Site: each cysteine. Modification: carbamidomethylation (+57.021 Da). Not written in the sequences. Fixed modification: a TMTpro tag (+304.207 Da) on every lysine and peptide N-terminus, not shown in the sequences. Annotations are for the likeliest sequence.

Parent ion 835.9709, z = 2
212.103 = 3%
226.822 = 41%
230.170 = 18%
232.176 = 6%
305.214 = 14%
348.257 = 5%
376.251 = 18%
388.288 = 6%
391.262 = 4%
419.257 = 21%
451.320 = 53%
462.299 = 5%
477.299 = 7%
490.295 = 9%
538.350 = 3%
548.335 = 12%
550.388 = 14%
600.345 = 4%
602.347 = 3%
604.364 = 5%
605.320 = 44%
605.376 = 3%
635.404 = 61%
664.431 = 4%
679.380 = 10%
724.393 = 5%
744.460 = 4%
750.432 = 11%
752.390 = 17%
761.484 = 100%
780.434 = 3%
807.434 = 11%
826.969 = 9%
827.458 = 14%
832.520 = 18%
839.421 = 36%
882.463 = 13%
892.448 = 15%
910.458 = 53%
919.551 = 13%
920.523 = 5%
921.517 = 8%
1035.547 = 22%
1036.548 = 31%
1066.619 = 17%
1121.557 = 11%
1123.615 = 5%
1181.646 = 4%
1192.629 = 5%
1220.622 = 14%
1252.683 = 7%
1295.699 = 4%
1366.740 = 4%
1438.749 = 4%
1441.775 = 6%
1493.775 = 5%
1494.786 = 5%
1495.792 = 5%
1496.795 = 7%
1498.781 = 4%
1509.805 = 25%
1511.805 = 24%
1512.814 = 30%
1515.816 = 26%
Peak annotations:
mz,ion
212.103,internal-PN
305.214,cleaved tag
391.262,a1
419.257,b1
451.320,y1
462.299,a2
490.295,b2
550.388,y2
605.320,b3
664.431,y3
724.393,a4
744.460,y4-NH3
752.390,b4
761.484,y4
826.969,parent-H2O^2
827.458,parent-NH3^2
832.520,y5
839.421,b5
882.463,a6
892.448,b6-H2O
910.458,b6
919.551,y6
1066.619,y7
1121.557,b8
1181.646,y8
1192.629,a9
1220.622,b9
1252.683,y9
Ranked matches:
1. NADFSAPNVK (99%)
PTMs: only the fixed ones
Elemental formula: C62[13C]14H121N15[15N]4O22
Precursor error: -0.7 ppm
Explained intensity: 54%
Bond coverage: 9 of 9
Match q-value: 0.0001
From protein: DNA topoisomerase (ATP-hydrolyzing) (top6A, Q6MJB7)
Residues whose order the peaks leave open: none
Further peaks fit a co-eluting peptide: ATAMQIDPSK [z=2] - b2 477.299, y2 538.350, b3 548.335, y3 635.404, b4 679.380, y4 750.432, b5 807.434, b6 920.523, b7 1035.547

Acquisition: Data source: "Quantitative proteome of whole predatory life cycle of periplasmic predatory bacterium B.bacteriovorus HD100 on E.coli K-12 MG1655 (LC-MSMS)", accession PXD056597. The sample material stems from Bdellovibrio bacteriovorus HD100. Sample conditions: strain: HD100 and K-12 MG1655; material: cell pellet; genotype: wild type; medium: Ca/HEPES buffer. Digestion: trypsin. Acquisition was done on Orbitrap Fusion Lumos.